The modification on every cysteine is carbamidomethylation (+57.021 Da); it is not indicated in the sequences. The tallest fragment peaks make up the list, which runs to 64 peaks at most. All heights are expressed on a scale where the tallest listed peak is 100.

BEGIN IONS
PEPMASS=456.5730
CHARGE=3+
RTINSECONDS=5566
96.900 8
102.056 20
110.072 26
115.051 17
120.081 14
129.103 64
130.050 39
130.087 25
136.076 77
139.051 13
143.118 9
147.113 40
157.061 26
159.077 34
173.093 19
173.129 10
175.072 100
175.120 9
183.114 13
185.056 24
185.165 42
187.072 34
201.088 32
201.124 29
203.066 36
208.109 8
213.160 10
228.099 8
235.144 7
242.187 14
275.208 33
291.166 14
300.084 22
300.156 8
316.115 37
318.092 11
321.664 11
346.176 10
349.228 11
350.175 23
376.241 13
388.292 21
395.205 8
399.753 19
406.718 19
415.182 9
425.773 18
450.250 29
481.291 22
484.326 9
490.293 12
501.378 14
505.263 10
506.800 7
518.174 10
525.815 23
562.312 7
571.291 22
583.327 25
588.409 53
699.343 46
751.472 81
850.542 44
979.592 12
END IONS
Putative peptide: DSDAEVYSIIKK (confident, 99%)
Chemical formula: C60H98N14O22; Mass error: -0.6 ppm; Explained intensity: 68%; Bonds covered: 10 of 11; Taxon: Mus musculus; Precursor neutral mass: 1366.697 Da
Assigned peaks:
y1 147.113
y2 275.208
y3 388.292
y4 501.378
y5 588.409
y6 751.472
y6++ 376.241
y7 850.542
y7++ 425.773
y8 979.592
y8++ 490.293
y9++ 525.815
y10++ 583.327
b2 203.066
b3 318.092
b5 518.174
y1-H2O 129.103
y1-NH3 130.087
y8-H2O++ 481.291
b2-H2O 185.056
b3-H2O 300.084
a2 175.072
int. DA-CO 159.077
int. AE-CO 173.093
int. SI-CO 173.129
int. SI-H2O 183.114
int. DA 187.072
int. AE 201.088
int. SI 201.124
int. IK 242.187
int. AEV 300.156
int. DAE 316.115
int. DAEV 415.182
imm(E) 102.056
imm(Y) 136.076

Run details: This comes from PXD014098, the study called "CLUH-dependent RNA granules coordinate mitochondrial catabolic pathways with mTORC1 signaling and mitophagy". The sample comes from Mus musculus. Recorded for this sample: material: primary hepatocytes; genotype: liver-specific Cluh knockout. Digest: trypsin. Instrument and fragmentation method: Q Exactive, HCD.